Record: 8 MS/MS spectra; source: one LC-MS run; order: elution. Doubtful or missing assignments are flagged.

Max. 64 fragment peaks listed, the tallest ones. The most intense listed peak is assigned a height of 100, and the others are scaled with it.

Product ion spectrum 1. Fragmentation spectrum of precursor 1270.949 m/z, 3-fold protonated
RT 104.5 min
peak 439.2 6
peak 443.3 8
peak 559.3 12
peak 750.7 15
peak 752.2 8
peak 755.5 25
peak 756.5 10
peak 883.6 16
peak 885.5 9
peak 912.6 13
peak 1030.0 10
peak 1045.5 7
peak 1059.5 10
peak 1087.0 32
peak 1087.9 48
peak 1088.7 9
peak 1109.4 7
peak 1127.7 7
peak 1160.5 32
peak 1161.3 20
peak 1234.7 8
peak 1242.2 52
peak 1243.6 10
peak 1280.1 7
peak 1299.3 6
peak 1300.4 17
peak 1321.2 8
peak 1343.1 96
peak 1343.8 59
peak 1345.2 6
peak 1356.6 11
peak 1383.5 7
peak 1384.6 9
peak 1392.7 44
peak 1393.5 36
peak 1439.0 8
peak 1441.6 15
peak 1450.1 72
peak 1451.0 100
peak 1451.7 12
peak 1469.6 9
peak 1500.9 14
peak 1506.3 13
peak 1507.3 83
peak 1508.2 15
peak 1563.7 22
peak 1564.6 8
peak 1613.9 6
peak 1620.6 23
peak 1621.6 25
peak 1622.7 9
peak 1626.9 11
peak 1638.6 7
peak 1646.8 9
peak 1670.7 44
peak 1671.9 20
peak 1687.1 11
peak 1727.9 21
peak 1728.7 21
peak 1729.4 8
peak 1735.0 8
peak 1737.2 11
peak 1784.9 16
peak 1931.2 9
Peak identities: y5 = 559.3; y7 = 755.5; y8 = 883.6; y14 = 1500.9; y15 = 1613.9; y18 = 1931.2; y19^2+ = 1030.0; y21^2+ = 1087.0; y22^2+ = 1160.5; y23^2+ = 1242.2; y25^2+ = 1343.1; y26^2+ = 1392.7; y27^2+ = 1450.1; y29^2+ = 1563.7; y31^2+ = 1670.7; y32^2+ = 1727.9; y33^2+ = 1784.9; b8 = 912.6; b14 = 1638.6; b30^2+ = 1626.9; y26-H2O^2+ = 1383.5; b10-NH3 = 1109.4; b14-NH3 = 1621.6; b16-H2O = 1735.0; y30^2+ or b14-H2O = 1620.6; y7 M+1 = 756.5; b14-NH3 M+1 = 1622.7
First choice: DQLDVDLLDVSDYFGGQSETITSN[Deamidated]SQVKPVPASER (65%); DQLDVDLLDVSDYFGGQSETITSNSQ[Deamidated]VKPVPASER (25%)
Positional isomers that this scan does not fully resolve.
Neutral mass: 3809.825 Da

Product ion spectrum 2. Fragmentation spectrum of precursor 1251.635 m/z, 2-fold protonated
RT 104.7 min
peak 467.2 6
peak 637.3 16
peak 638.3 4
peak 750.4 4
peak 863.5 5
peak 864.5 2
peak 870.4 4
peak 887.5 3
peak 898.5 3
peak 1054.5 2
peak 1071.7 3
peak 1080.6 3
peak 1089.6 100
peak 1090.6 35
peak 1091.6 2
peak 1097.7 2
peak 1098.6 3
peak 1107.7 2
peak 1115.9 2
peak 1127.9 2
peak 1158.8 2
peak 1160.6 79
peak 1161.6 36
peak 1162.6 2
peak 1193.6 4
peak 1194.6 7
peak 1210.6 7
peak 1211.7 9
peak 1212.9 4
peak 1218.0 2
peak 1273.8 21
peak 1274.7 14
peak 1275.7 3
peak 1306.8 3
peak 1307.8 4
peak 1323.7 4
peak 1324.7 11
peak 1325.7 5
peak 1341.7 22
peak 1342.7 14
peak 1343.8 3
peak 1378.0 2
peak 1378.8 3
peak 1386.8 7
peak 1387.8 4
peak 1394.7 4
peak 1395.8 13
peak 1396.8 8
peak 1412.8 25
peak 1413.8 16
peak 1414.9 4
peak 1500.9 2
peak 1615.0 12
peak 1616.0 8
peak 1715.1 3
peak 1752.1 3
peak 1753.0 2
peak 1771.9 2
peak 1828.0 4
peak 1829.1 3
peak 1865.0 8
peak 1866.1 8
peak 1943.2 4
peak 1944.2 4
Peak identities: y3 = 467.2; y5 = 637.3; y6 = 750.4; y7 = 863.5; y9 = 1089.6; y10 = 1160.6; y11 = 1273.8; y12 = 1386.8; y13 = 1500.9; y14 = 1615.0; y16 = 1828.0; y17 = 1943.2; y20^2+ = 1107.7; b9 = 887.5; b13 = 1341.7; b14 = 1412.8; b17 = 1752.1; b18 = 1865.0; y9-H2O = 1071.7; b9-NH3 = 870.4; b11-H2O = 1097.7; b12-H2O = 1210.6; b12-NH3 = 1211.7; b13-H2O = 1323.7; b13-NH3 = 1324.7; b14-H2O = 1394.7; b14-NH3 = 1395.8; y5 M+1 = 638.3; y7 M+1 = 864.5; y9 M+1 = 1090.6; y10 M+1 = 1161.6; b12-NH3 M+1 = 1212.9; y11 M+1 = 1274.7; b13-NH3 M+1 = 1325.7; b13 M+1 = 1342.7; y12 M+1 = 1387.8; b14-NH3 M+1 = 1396.8; b14 M+1 = 1413.8; y14 M+1 = 1616.0; b17 M+1 = 1753.0; y16 M+1 = 1829.1; b18 M+1 = 1866.1; y17 M+1 = 1944.2
First choice: GVMTAVDNVNNIIAPEIIGLC[Carbamidomethyl]C[Carbamidomethyl]K picked at isotope +1 (99%)
Share of listed intensity explained: 89%
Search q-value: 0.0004
Neutral mass: 2501.255 Da (M+1 peak)

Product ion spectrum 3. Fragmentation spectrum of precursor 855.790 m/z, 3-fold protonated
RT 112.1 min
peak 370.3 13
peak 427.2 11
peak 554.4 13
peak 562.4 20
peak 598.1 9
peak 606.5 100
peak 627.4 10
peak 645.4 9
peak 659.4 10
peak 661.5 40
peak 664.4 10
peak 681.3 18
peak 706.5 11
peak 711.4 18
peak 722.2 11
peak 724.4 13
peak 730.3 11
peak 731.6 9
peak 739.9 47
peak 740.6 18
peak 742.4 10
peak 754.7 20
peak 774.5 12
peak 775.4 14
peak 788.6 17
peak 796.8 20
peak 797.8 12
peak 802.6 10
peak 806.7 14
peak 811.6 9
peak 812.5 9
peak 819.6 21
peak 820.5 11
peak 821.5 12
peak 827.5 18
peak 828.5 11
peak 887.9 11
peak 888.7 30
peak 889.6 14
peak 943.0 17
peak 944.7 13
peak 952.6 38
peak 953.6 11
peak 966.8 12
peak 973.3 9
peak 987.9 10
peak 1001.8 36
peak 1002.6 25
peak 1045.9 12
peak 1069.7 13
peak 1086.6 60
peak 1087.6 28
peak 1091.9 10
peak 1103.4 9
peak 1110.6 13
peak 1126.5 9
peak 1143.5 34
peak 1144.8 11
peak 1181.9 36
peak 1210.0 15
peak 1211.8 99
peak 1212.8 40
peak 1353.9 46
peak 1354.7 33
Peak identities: y5 = 562.4; y6 = 661.5; y7 = 774.5; y8 = 888.7; y9 = 1001.8; y11 = 1211.8; y11^2+ = 606.5; y13^2+ = 711.4; y14^2+ = 739.9; y15^2+ = 796.8; y17^2+ = 943.0; b6 = 681.3; b8 = 973.3; b9 = 1086.6; b10 = 1143.5; b12 = 1353.9; b17^2+ = 952.6; b19^2+ = 1045.9; b6-NH3 = 664.4; b7-NH3 = 827.5; b10-NH3 = 1126.5; b7-NH3 M+1 = 828.5; y8 M+1 = 889.6; y9 M+1 = 1002.6; b9 M+1 = 1087.6; y11 M+1 = 1212.8; b12 M+1 = 1354.7
First choice: FYQNGAYELGPIPIINIVSEAQK picked at isotope +1 (70%); FYQN[Deamidated]GAYELGPIPIINIVSEAQK (20%)
The 1 Da shift has two readings: isotope or deamidation.
Neutral mass: 2564.348 Da (M+1 peak)

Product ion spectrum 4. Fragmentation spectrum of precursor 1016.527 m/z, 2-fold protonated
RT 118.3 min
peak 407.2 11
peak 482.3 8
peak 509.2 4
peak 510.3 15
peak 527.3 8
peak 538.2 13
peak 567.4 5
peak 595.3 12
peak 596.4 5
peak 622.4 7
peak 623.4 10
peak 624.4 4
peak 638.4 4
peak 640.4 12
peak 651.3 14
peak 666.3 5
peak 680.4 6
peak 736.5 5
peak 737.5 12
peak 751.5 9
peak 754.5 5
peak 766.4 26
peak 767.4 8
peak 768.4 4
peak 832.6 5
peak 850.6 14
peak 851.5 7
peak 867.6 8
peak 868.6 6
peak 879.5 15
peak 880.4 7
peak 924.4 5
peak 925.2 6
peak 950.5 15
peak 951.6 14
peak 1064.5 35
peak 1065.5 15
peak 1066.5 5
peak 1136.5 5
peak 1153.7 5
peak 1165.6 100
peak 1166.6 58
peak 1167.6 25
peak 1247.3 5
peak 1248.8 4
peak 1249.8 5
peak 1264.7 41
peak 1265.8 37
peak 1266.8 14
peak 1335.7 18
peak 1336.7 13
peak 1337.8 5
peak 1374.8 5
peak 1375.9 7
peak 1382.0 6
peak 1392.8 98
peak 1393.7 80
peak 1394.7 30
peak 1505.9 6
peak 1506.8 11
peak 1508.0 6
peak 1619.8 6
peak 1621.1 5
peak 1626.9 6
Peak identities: y3 = 407.2; y4 = 538.2; y5 = 651.3; y6 = 766.4; y7 = 879.5; y8 = 950.5; y9 = 1064.5; y10 = 1165.6; y11 = 1264.7; y12 = 1335.7; y13 = 1392.8; y14 = 1505.9; y15 = 1619.8; b5 = 527.3; b6 = 640.4; b9 = 867.6; b12 = 1153.7; y13-H2O = 1374.8; b5-H2O = 509.2; b5-NH3 = 510.3; b6-H2O = 622.4; b6-NH3 = 623.4; b7-NH3 = 680.4; b8-NH3 = 751.5; b9-NH3 = 850.6; b12-NH3 = 1136.5; b13-H2O = 1248.8; b13-NH3 = 1249.8; b6-NH3 M+1 = 624.4; y6 M+1 = 767.4; b9-NH3 M+1 = 851.5; y7 M+1 = 880.4; y9 M+1 = 1065.5; y10 M+1 = 1166.6; y11 M+1 = 1265.8; y12 M+1 = 1336.7; y13 M+1 = 1393.7
First choice: IALN[Deamidated]NIGAVTNALDLMMEK (75%); IALNN[Deamidated]IGAVTNALDLMMEK (20%)
Positional isomers that this scan does not fully resolve.
Neutral mass: 2031.039 Da

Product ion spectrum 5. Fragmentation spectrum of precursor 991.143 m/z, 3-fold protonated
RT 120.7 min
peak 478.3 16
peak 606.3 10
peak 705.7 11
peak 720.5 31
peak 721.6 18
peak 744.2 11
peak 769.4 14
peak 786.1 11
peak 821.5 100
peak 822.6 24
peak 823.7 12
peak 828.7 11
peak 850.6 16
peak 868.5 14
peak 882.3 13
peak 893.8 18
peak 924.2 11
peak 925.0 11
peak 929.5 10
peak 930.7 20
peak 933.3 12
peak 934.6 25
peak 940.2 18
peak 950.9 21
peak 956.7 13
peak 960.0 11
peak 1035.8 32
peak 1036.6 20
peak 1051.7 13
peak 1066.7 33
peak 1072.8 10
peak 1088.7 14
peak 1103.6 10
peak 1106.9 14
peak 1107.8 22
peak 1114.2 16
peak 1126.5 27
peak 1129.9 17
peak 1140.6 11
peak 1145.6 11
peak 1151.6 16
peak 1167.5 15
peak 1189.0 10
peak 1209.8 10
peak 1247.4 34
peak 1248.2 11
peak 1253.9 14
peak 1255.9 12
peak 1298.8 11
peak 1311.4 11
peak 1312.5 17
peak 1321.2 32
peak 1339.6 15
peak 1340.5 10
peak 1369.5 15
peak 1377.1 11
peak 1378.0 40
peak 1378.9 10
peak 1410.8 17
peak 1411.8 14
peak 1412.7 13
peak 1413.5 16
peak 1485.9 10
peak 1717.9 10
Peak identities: y4 = 478.3; y6 = 720.5; y7 = 821.5; y8 = 934.6; y9 = 1035.8; y11 = 1253.9; b6 = 769.4; b7 = 868.5; b11 = 1339.6; b12 = 1410.8; b15 = 1717.9; b16^2+ = 933.3; b22^2+ = 1247.4; b24^2+ = 1377.1; y10-H2O = 1088.7; y13-H2O = 1485.9; b16-H2O^2+ = 924.2; b19-H2O^2+ = 1066.7; b15-H2O^2+ or b7-H2O = 850.6; y6 M+1 = 721.6; y7 M+1 = 822.6; y9 M+1 = 1036.6; b11 M+1 = 1340.5; b12 M+1 = 1411.8
First choice: YTNNEFVDNELAGSYFATLTNQFLAK picked at isotope +1 (85%); something unlisted (15%)
Share of listed intensity explained: 46%
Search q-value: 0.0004
Neutral mass: 2970.407 Da (M+1 peak)

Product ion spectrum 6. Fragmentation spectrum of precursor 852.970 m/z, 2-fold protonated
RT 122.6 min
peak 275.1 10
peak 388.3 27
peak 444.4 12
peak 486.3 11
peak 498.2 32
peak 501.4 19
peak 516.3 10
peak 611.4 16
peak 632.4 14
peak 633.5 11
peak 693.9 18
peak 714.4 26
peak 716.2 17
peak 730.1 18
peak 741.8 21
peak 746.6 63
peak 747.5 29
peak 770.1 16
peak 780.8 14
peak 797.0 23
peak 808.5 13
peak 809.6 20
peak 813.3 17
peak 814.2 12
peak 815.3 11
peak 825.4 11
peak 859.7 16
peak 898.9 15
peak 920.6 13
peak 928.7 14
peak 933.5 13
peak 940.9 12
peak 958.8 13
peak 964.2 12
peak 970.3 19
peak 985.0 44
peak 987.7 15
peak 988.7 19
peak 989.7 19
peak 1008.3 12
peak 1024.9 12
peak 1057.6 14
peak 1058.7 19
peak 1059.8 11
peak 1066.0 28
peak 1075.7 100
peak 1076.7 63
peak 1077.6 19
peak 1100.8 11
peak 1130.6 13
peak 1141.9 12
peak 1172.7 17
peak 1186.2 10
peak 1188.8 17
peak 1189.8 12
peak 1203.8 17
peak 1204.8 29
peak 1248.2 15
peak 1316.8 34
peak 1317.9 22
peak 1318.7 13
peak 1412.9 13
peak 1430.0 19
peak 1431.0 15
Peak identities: y3 = 388.3; y4 = 501.4; y5 = 632.4; y6 = 746.6; y7 = 859.7; y8 = 988.7; y9 = 1075.7; y10 = 1188.8; y12 = 1431.0; y12^2+ = 716.2; b5 = 516.3; b9 = 958.8; b11 = 1203.8; b12 = 1316.8; b13 = 1430.0; y9-NH3 = 1058.7; b6-H2O = 611.4; b13-NH3 = 1412.9; y6 M+1 = 747.5; y9-NH3 M+1 = 1059.8; y9 M+1 = 1076.7; y10 M+1 = 1189.8; b12 M+1 = 1317.9
First choice: SVSELISEINMLIQK picked at isotope +1 (99%)
Share of listed intensity explained: 46%
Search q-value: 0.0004
Neutral mass: 1703.925 Da (M+1 peak)

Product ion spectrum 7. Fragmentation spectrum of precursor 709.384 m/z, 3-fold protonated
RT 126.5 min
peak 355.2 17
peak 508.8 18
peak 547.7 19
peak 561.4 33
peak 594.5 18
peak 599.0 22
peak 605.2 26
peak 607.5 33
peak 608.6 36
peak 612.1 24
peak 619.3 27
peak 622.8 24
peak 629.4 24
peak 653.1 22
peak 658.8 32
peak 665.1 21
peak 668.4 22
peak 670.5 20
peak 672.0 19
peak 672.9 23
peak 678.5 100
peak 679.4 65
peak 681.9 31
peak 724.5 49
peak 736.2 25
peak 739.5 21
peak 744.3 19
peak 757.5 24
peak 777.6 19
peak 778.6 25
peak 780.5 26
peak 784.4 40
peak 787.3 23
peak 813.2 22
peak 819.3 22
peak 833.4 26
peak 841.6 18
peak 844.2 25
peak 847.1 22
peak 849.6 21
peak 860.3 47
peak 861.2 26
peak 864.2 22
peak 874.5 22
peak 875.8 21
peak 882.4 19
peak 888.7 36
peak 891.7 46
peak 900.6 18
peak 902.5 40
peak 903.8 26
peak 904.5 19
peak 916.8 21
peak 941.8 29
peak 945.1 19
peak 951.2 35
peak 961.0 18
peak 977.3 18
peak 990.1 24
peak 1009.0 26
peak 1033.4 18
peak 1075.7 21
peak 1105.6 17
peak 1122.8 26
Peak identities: y5 = 607.5; y6 = 678.5; y7 = 777.6; y8 = 891.7; y10 = 1075.7; y11^2+ = 612.1; b8 = 903.8; b10^2+ = 561.4; b13^2+ = 724.5; b16^2+ = 860.3; b17^2+ = 916.8; b18^2+ = 990.1; b7-NH3 = 739.5
First choice: IIETANNFFALNVAEAIFK picked at isotope +1 (85%); something unlisted (15%)
Share of listed intensity explained: 27%
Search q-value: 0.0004
Neutral mass: 2125.130 Da (M+1 peak)

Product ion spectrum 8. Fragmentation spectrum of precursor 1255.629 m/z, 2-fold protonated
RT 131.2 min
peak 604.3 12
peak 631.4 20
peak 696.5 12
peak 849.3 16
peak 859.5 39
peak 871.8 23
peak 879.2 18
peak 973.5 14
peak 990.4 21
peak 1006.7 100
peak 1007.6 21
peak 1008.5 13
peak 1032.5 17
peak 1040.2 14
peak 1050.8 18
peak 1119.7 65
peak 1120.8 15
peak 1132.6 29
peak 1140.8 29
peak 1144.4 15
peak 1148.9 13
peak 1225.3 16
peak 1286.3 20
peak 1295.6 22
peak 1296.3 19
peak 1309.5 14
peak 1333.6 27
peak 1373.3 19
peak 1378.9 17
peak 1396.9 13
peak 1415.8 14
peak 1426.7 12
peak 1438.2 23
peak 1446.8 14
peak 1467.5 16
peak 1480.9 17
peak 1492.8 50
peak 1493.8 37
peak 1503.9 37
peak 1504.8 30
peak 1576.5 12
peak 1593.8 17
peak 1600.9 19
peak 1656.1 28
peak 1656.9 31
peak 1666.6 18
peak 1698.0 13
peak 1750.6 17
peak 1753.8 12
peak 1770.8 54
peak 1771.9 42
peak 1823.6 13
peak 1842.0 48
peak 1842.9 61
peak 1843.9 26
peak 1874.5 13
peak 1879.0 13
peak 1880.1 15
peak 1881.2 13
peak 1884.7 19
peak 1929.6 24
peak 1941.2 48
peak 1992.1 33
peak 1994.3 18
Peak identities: y5 = 631.4; y7 = 859.5; y8 = 1006.7; y9 = 1119.7; y12 = 1492.8; y13 = 1656.1; y14 = 1770.8; y15 = 1842.0; y16 = 1941.2; b11 = 1132.6; b14 = 1503.9; b17 = 1879.0; b18 = 1992.1; y14-NH3 = 1753.8; y8 M+1 = 1007.6; y9 M+1 = 1120.8; y12 M+1 = 1493.8; b14 M+1 = 1504.8; y14 M+1 = 1771.9; y15 M+1 = 1842.9; b17 M+1 = 1880.1
First choice: LALAEAVADYDEEIFNNLLEEK picked at isotope +1 (99%)
Share of listed intensity explained: 51%
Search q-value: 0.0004
Neutral mass: 2509.243 Da (M+1 peak)

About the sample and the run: Species listed for the study: Mesomycoplasma hyopneumoniae 232 and Mycoplasma feriruminatoris. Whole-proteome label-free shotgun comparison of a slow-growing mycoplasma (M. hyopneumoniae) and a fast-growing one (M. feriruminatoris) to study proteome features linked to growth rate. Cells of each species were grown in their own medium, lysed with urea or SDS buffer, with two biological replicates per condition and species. Sample details: strain: 232; material: cells; medium: Hayflick medium without glucose with 0.5% sodium pyruvate; time: 48 h growth. The sample was digested using trypsin. Precursors were fragmented using CID; instrument: LTQ Orbitrap Velos. Fragment masses are of low resolution, good to about 0.5 m/z.